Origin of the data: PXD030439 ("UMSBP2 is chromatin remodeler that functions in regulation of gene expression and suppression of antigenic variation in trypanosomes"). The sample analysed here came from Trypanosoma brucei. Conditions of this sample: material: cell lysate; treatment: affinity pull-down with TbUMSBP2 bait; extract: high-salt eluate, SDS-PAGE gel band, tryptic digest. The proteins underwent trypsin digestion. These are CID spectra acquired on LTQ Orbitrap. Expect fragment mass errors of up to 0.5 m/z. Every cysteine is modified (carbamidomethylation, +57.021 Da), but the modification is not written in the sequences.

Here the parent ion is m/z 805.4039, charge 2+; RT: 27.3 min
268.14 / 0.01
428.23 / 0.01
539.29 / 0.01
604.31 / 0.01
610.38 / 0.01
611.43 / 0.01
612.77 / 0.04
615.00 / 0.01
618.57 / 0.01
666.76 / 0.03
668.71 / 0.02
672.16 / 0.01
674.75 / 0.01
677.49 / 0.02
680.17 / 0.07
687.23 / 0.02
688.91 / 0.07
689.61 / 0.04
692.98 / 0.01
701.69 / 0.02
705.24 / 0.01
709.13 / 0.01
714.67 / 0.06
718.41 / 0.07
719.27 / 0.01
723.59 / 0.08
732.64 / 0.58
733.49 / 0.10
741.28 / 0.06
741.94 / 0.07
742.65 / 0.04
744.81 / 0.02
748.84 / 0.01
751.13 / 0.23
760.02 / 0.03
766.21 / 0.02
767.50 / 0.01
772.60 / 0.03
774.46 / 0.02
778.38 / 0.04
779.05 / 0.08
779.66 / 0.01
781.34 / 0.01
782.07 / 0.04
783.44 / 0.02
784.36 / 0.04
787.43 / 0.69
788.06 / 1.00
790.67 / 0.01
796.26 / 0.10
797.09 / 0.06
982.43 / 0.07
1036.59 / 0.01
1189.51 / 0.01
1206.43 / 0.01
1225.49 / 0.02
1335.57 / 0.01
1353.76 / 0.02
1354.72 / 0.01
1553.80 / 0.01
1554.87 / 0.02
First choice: QKELEGVCAPILSK with a calcium ion in place of two protons (+37.947 Da) (unlocalised) (90%)
Protein match: Heat shock 70 kDa protein 4 (P11145) | Location: 599-612 | Taxon: Trypanosoma brucei | Measured neutral mass: 1608.793 Da
Fragment ions: 677.49 = y12²⁺, 688.91 = b12²⁺, 732.64 = b13²⁺ or y13-H2O²⁺, 796.26 = parent-H2O²⁺, 982.43 = b8, 1353.76 = y12, 1354.72 = y12 13C